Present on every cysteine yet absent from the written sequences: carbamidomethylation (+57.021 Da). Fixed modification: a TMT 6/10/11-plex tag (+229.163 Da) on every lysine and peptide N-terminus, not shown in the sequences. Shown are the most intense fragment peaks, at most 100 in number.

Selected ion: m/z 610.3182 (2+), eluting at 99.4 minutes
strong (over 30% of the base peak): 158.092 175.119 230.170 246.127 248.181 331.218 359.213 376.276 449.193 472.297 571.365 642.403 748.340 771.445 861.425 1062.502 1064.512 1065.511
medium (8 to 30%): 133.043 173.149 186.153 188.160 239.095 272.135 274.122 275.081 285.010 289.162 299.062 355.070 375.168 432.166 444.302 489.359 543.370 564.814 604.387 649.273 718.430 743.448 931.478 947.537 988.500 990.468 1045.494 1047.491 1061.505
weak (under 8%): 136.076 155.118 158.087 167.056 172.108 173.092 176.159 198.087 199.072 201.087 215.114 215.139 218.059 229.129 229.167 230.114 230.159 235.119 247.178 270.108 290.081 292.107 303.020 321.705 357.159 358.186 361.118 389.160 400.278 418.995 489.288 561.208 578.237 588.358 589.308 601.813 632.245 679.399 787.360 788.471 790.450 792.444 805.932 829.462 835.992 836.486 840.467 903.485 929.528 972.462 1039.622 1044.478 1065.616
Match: ELVAECGGR (confidence 0.99)
Mods: only the fixed ones; Molecular formula: C47[13C]4H87N14[15N]O17S; Error: -0.9 ppm; Share of listed intensity explained: 55%; Bonds covered: 8 of 8; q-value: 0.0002; Protein's organism: Homo sapiens; Neutral mass: 1218.622 Da; Stretches of unproven order: none
Peaks accounted for: tag ion = 230.170; b1 = 359.213; b3 = 571.365; b2 = 472.297; b4 = 642.403; y4 = 449.193; b5 = 771.445; y8 = 861.425; y1-17 = 158.092; a1 = 331.218; y7 = 748.340; y1 = 175.119; y4-17 = 432.166; y6 = 649.273; C(cam) immonium = 133.043; a2 = 444.302; y3-17 = 272.135; a3 = 543.370; b7 = 988.500; internal-CGG = 275.081; a5 = 743.448; b6 = 931.478; y3 = 289.162; y5 = 578.237; y6-17 = 632.245; internal-AEC = 361.118; internal-AE = 201.087; y2-17 = 215.114; internal-CG = 218.059; a6 = 903.485; y5-17 = 561.208; internal-EC = 290.081; internal-AE-28 = 173.092

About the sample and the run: Biological source: Homo sapiens. Sample conditions: material: lung tissue; clinical group: never-smoker lung adenocarcinoma without EGFR or ALK alteration; extract: tryptic peptides, high-pH reversed-phase fraction, global proteome; fraction: 21. The proteins had been digested by trypsin. MS/MS on Q Exactive, fragmentation by HCD.